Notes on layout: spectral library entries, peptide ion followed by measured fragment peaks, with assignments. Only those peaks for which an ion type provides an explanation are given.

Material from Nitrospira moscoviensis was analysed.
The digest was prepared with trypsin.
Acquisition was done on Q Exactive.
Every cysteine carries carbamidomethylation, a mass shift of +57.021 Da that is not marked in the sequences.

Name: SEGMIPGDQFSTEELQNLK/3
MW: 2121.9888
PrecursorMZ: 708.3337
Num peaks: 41
147.112 16 y(1)
155.080 8 int(PG)
189.068 8 int(GM)
189.085 27 a(2)
203.101 6 int(TE-CO)
217.080 23 b(2)
231.095 7 int(TE)
242.148 5 int(LQ)
243.107 5 int(QN)
244.090 8 int(DQ)
256.091 8 b(3)-H2O
259.090 3 int(EE)
260.196 10 y(2)
270.107 41 int(PGD)
274.102 100 b(3)
301.114 4 int(GDQ)
356.192 8 int(LQN)
357.210 5 y(3)-NH3
360.138 4 int(TEE)
374.238 25 y(3)
377.146 17 a(4)
387.131 11 b(4)-H2O
398.164 40 int(PGDQ)
405.142 33 b(4)
484.286 6 y(4)-H2O
485.273 13 y(4)-NH3
490.231 10 a(5)
500.214 12 b(5)-H2O
502.295 17 y(4)
518.227 13 b(5)
545.232 16 int(PGDQF)
615.379 23 y(5)
632.266 6 int(PGDQFS)
726.413 3 y(6)-H2O
744.422 22 y(6)
803.388 11 y(14)++
873.462 19 y(7)
915.387 7 b(9)
974.516 16 y(8)
1061.539 26 y(9)
1208.605 13 y(10)
Estimated confidence: 99%